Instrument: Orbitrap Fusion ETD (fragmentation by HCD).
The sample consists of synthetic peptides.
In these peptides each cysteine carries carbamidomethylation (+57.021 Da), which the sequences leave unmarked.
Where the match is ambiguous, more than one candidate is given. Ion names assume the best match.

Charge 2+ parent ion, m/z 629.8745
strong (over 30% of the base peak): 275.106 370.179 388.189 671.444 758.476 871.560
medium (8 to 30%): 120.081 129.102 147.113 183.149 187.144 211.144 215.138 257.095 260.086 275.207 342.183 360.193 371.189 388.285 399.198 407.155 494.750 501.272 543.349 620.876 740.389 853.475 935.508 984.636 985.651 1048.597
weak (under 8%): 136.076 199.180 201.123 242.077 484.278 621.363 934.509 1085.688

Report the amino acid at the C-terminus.
The residue is lysine (K).

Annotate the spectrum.
y1-H2O at 129.102, y1 at 147.113, TL-CO internal at 187.144, IS internal at 201.123, TL internal at 215.138, b2-H2O at 257.095, b2 at 275.106, y2 at 275.207, a3 at 360.193, b3-H2O at 370.179, SPSV internal at 371.189, b3 at 388.189, b4 at 501.272, y10^2+ at 543.349, precursor-NH3^2+ at 621.363, y6 at 671.444, y7 at 758.476, y8 at 871.560, y9 at 984.636, y9 13C at 985.651, y10 at 1085.688

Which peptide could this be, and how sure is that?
{"[+26.0157]-M[+15.9949]TLISPSVLKK": "90%"}

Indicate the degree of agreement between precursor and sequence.
The theoretical m/z is 629.8756, which gives an error of -1.7 ppm.

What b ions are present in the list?
b2, b3 and b4.

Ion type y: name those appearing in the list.
y1, y2, y6, y7, y8, y9 and y10.